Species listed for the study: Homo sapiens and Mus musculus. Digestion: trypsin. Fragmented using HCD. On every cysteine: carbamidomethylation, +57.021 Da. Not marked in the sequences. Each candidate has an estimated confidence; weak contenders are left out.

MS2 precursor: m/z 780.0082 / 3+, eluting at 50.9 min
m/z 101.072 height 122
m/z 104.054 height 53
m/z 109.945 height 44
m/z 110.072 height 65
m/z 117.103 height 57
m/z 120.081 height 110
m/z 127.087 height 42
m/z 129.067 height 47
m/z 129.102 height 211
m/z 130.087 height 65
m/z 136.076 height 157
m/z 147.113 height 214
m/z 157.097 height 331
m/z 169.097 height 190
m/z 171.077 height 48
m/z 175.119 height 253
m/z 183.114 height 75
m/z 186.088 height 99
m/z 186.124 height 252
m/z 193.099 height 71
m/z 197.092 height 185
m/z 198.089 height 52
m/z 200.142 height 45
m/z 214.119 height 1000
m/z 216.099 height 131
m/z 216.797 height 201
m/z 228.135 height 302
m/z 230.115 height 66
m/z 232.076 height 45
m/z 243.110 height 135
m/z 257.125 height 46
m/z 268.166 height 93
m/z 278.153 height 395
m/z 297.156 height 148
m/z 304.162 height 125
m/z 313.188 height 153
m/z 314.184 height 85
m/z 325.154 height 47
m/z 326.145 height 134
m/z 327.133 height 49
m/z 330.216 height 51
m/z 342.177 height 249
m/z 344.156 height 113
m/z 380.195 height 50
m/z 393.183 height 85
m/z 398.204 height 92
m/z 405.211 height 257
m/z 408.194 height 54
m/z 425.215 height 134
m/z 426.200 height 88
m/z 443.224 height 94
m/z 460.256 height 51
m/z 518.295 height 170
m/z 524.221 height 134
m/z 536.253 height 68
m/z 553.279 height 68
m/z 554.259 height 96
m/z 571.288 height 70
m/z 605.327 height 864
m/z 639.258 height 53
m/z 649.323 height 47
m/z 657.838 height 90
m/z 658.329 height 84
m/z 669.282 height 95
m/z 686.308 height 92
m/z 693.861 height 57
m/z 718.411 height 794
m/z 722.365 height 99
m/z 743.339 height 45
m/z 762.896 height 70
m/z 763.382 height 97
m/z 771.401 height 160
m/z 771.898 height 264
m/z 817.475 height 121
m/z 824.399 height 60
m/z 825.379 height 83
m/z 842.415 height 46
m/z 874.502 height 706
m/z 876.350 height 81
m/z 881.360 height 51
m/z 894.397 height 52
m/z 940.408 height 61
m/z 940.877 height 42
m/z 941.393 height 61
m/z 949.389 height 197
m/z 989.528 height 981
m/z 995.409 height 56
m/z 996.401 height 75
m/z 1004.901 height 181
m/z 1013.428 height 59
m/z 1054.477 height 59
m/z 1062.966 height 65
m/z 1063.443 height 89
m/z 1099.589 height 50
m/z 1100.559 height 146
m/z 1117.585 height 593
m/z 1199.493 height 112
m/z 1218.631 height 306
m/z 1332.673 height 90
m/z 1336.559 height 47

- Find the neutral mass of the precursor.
  Using (m/z − 1.00728) × 3, the mass is 2337.003 Da.

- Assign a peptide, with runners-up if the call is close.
  1) VNVQFNNGEHGFNNQDMDMK - firm

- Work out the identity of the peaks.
  214.119 is b_2+; 278.153 is y_2+; 186.124 is a_2+; 147.113 is y_1+; 129.102 is y_1-H2O+; 949.389 is y_16++; 197.092 is y_3++; 1004.901 is y_17-NH3++; 313.188 is b_3+; 524.221 is y_4+; 101.072 is imm Q; 1199.493 is y_10+; 120.081 is imm F; 393.183 is y_3+; 571.288 is b_5-NH3+; 110.072 is imm H; 1062.966 is y_18++; 130.087 is y_1-NH3+; 1013.428 is y_17++; 995.409 is y_8+; 104.054 is imm M; 639.258 is y_5+; 881.360 is y_7+; 1336.559 is y_11+; 940.877 is y_16-NH3++